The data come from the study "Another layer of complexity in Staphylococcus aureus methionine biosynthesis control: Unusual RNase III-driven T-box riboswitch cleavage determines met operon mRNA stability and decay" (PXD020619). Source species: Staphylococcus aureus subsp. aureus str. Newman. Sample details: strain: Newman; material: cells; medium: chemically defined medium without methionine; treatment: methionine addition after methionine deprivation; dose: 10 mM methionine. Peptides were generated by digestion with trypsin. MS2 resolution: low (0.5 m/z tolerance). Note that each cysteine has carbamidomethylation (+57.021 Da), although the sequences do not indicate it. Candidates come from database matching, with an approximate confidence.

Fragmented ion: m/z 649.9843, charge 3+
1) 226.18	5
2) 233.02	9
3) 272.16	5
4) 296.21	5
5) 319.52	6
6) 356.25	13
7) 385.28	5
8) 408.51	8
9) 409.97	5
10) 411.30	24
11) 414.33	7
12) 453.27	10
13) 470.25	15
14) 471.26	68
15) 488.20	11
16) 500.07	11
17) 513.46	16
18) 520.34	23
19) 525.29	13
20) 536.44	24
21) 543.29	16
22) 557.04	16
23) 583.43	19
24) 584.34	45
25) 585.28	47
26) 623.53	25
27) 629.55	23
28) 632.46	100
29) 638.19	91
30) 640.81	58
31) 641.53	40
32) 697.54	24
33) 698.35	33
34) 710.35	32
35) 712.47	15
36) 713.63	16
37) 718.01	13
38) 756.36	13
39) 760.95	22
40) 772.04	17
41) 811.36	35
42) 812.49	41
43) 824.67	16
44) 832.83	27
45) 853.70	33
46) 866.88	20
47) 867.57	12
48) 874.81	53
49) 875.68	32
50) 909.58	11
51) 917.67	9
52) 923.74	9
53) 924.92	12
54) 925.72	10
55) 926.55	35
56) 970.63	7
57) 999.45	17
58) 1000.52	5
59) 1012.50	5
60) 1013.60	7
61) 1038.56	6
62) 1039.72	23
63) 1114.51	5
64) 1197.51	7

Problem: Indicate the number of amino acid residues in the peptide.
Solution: 17 amino acid residues.

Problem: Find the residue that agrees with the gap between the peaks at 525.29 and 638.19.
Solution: Measured gap 112.90 versus residue mass 113.08: a match to leucine or isoleucine (L/I).

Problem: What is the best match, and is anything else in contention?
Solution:
- ISEGTICYTGDILNPER[+10.0083] [99%]

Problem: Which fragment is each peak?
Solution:
y5: 638.19
y15²⁺: 874.81
y3: 411.30
b13²⁺: 712.47
b5-H2O: 470.25
y4: 525.29
b5: 488.20
b11: 1197.51
y5²⁺: 319.52
y2-H2O: 296.21

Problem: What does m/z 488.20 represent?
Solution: It is b5 at m/z 488.20: the first 5 residues (ISEGT), charge 1+.